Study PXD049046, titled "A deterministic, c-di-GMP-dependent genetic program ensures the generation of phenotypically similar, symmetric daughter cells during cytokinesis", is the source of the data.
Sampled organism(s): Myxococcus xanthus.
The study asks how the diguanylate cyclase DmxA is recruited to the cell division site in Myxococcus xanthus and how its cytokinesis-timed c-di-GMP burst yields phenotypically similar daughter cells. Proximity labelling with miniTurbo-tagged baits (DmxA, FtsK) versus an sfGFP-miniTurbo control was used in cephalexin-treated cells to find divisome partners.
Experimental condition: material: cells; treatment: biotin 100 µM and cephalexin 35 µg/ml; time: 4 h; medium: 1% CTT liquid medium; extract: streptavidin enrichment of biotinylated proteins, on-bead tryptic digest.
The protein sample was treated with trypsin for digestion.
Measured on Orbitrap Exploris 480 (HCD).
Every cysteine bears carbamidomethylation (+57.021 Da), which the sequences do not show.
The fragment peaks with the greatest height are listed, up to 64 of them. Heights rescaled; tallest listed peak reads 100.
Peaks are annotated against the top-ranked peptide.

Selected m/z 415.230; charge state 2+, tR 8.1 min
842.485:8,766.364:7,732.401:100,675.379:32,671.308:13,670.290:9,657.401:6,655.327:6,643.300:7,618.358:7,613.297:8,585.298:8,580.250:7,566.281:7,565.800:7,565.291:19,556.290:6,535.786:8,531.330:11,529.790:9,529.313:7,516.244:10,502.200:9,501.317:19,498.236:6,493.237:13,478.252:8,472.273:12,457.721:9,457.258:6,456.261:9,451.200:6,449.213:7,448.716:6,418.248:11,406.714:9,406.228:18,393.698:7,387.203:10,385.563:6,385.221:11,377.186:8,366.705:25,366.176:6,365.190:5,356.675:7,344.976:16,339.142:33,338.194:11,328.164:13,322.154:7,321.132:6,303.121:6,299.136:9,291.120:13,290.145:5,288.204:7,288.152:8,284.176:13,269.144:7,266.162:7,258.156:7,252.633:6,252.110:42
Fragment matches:
732.401,y(7)
675.379,y(6)
366.705,y(7)++
406.228,parent-H2O++
338.194,y(6)++
531.330,y(4)
406.714,parent-NH3++
299.136,b(4)
618.358,y(5)
290.145,y(2)
Rank 1: PGGSIKDR
Assignment confidence: very strong, 99%
PTMs: none
Molecular formula: C34H60N12O12
Matched intensity: 30%
Bonds covered: 5 of 7
Peptide ends: one end was not made by the enzyme
Order not fixed by the main ion series: I5-K6, D7-R8